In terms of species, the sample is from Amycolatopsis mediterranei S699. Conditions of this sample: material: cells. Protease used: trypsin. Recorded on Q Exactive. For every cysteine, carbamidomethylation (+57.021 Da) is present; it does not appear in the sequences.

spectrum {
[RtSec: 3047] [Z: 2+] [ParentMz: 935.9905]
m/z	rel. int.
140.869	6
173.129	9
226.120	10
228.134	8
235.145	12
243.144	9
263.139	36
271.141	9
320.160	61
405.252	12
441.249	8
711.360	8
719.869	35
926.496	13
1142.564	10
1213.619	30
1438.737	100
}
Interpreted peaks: y10 (1213.619), y12 +PQ (1438.737), y12 2+ (719.869), b2 +VY (263.139), b3 +G (320.160), y12-NH3 2+ (711.360), a2 (235.145), internal PQ (226.120), internal QV (228.134)
Top hit: VYGIPQATDTQVLFYR
Estimated confidence: probable
Other possibilities: none in contention
PTMs: none
Calculated mass: 1869.9625 Da
Error: +2.1 ppm
Intensity explained: 80%
Bonds covered: 4 of 15
Protein's organism: Amycolatopsis mediterranei
Observed mass: 1869.966 Da